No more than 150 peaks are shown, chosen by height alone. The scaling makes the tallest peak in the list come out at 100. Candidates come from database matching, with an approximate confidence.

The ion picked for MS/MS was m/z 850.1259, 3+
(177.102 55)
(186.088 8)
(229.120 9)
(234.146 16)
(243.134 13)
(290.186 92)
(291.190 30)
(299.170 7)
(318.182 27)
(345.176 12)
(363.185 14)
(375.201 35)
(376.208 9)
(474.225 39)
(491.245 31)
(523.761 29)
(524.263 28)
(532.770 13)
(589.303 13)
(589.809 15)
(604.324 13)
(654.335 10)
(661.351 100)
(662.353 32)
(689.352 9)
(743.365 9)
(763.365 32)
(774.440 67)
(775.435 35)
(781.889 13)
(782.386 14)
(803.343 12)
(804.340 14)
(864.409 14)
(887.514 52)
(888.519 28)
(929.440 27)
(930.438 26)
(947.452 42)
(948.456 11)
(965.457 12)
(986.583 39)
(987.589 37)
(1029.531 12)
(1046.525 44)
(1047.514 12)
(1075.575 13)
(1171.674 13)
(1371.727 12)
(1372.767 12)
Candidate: (+57.02)-FLGATTDTTVLEANAVLLGIQESK - 0.60
Ions assigned: {"234.15": "y2", "363.19": "y3", "491.25": "y4", "604.32": "y5", "661.35": "y6", "774.44": "y7", "887.51": "y8", "986.58": "y9", "1171.67": "y11", "1371.73": "y13", "318.18": "b2", "375.20": "b3", "763.37": "b7", "864.41": "b8", "965.46": "b9", "345.18": "y3-H2O", "474.23": "y4-NH3", "947.45": "b9-H2O", "1046.53": "b10-H2O", "177.10": "a1", "290.19": "a2", "186.09": "int(AN)", "243.13": "int(LE)", "299.17": "int(GIQ)", "291.19": "a2+i", "376.21": "b3+i", "662.35": "y6+i", "888.52": "y8+i", "948.46": "b9-H2O+i", "987.59": "y9+i"}

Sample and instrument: Source organism: Homo sapiens. Sample conditions: strain: HEK293T; material: cells; treatment: paclitaxel (mitotic arrest); time: mitosis; medium: DMEM with 10% fetal bovine serum; extract: anti-FLAG immunoprecipitation, in-gel digest. Proteins were proteolysed with trypsin. Spectra were acquired by HCD fragmentation; the instrument was Q Exactive HF.